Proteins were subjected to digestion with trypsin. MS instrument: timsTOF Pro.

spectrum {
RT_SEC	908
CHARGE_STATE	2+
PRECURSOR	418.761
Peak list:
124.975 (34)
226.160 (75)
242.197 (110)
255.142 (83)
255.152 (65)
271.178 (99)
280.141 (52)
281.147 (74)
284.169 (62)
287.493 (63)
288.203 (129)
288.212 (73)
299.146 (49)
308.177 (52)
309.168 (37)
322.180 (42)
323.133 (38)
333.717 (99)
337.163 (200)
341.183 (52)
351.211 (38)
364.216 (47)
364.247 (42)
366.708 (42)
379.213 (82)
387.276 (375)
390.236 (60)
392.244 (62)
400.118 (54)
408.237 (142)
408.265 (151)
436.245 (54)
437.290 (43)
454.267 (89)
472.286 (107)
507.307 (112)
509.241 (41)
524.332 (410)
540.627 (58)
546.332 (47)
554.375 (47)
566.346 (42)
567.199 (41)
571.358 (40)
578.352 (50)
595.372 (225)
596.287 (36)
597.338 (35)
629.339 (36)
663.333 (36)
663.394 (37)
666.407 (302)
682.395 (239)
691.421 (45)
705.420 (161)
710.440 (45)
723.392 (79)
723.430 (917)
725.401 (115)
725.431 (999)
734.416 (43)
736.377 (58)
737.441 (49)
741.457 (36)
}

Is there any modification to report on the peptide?
No modification to report.

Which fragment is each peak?
271.178 is y2-NH3, 280.141 is int(AAH), 288.203 is y2, 337.163 is int(GAAH), 379.213 is int(AAHV), 387.276 is y3, 507.307 is y4-NH3, 524.332 is y4, 595.372 is y5, 666.407 is y6, 723.430 is y7

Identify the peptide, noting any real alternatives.
LGAAHVLR (confidence 0.99)